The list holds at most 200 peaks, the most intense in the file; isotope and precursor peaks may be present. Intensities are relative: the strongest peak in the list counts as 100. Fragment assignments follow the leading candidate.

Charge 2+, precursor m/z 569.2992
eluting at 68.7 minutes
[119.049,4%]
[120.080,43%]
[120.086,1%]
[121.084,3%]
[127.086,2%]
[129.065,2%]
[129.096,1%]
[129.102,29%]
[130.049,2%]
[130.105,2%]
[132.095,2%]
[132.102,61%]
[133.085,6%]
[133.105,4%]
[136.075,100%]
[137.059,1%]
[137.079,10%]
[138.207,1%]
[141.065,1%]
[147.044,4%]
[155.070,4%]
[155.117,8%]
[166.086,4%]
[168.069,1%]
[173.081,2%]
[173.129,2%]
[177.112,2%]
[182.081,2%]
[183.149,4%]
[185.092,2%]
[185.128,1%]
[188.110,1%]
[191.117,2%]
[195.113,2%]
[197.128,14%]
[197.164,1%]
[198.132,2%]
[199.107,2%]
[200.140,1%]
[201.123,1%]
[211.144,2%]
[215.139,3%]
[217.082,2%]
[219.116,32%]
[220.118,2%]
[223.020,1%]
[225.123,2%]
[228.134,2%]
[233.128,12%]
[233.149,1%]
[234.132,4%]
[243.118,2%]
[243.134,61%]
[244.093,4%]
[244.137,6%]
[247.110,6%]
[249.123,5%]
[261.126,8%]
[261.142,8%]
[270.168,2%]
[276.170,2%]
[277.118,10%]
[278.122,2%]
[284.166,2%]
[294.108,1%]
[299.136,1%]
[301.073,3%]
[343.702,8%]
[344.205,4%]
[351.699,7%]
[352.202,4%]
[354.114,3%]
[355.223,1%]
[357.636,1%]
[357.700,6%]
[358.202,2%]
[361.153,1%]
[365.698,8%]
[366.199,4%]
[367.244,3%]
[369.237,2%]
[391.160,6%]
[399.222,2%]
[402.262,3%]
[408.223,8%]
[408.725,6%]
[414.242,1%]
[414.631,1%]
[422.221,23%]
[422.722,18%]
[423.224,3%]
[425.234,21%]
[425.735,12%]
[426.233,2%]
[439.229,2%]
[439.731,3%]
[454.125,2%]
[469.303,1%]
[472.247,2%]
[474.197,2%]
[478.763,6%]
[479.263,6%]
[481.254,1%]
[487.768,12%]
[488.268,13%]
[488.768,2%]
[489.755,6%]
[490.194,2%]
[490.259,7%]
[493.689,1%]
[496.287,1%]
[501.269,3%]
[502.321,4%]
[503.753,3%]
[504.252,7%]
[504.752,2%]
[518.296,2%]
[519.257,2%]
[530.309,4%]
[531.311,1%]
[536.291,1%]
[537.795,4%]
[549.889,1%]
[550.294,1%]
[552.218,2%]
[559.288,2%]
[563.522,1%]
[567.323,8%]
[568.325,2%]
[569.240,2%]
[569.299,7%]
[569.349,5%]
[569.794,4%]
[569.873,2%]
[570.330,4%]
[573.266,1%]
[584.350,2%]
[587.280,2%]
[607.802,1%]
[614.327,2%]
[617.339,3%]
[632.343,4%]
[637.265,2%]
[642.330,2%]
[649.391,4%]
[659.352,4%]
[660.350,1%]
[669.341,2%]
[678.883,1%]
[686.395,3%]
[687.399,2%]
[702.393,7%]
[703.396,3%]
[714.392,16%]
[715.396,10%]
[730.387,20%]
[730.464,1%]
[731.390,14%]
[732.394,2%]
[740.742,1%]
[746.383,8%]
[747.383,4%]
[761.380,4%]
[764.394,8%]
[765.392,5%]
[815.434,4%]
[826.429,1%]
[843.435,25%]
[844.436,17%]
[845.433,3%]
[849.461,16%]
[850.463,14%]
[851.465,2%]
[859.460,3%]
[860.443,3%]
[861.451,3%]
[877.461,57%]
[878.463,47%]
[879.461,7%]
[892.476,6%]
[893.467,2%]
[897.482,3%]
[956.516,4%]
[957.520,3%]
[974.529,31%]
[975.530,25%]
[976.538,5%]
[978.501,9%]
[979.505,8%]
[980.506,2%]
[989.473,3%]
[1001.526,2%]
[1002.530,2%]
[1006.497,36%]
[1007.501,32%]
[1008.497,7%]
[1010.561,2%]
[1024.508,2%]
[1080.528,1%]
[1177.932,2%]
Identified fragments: imm. Y = 136.075 | y2-H2O+ = 243.134 | y1+ = 132.102 | b7+ = 877.461 | b7+ M+1 = 878.463 | imm. F = 120.080 | b8+ = 1006.497 | b8+ M+1 = 1007.501 | y8+ = 974.529 | y8+ M+1 = 975.530 | b6+ = 730.387 | a7+ = 849.461 | int(PLREAF) = 714.392 | b6+ M+1 = 731.390 | a7+ M+1 = 850.463 | y8++ M+1 = 488.268 | y8++ = 487.768 | a2+ = 233.128 | int(FE) = 277.118 | imm. Y M+1 = 137.079 | int(PLREAF) M+1 = 715.396 | a8+ = 978.501 | a8+ M+1 = 979.505 | int(PLREA) = 567.323 | b6++ = 365.698 | y2+ = 261.142 | y6-H2O+ = 746.383 | y6+ = 764.394 | b2+ = 261.126 | int(REAF) = 504.252 | precursor++ = 569.299 | b8+ M+2 = 1008.497 | b7+ M+2 = 879.461 | a6+ = 702.393 | y2-H2O+ M+1 = 244.137 | y8-H2O++ = 478.763 | y8-H2O++ M+1 = 479.263 | int(FE-CO) = 249.123 | y8+ M+2 = 976.538 | y6+ M+1 = 765.392 | y8-H2O+ = 956.516 | y6-H2O+ M+1 = 747.383 | int(PL-CO) = 183.149 | y1+ M+1 = 133.105 | b5+ = 659.352 | b6++ M+1 = 366.199 | a2+ M+1 = 234.132 | b4+ = 530.309 | b8++ = 503.753 | a6+ M+1 = 703.396 | imm. F M+1 = 121.084 | int(PLR) = 367.244 | y8-H2O+ M+1 = 957.520 | b8-NH3+ = 989.473 | b6+ M+2 = 732.394 | int(PLREA) M+1 = 568.325 | int(PL) = 211.144 | b7++ = 439.229 | a8+ M+2 = 980.506 | b5-NH3+ = 642.330 | y8++ M+2 = 488.768 | a7+ M+2 = 851.465 | int(FE) M+1 = 278.122 | b5+ M+1 = 660.350 | int(PLRE) = 496.287 | b4+ M+1 = 531.311
Sequence: YPLREAFEL
Posterior probability: 0.99
Modified residues: none | Monoisotopic mass: 1136.5866 Da | Error: -2.4 ppm | Share of listed intensity explained: 62% | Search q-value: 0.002 | Protein match: DENN domain-containing protein 5B (DENND5B, Q6ZUT9) | Protein positions: 269-277 | Organism: Homo sapiens | Observed mass: 1136.584 Da | Residues whose order the peaks leave open: none

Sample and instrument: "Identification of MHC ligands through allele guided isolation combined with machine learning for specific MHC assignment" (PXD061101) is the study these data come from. This sample is of Homo sapiens origin. W6/32 immunoprecipitation of MHC class I from CHAPS lysates, TFA elution, split onto C18 Sep-Pak with 5/20/35/50% ACN or sequential elution, C18 desalting; nanoLC (EASY-nLC 1200, C18-AQ, 44 min) on Orbitrap Exploris 480 / Q Exactive, DDA. The sample: strain: LP-1; material: cell line MHC class I immunopeptides; extract: sequential acetonitrile elution (mix). Peptides analyzed as is, no protease digest. MS2 fragmentation method: HCD.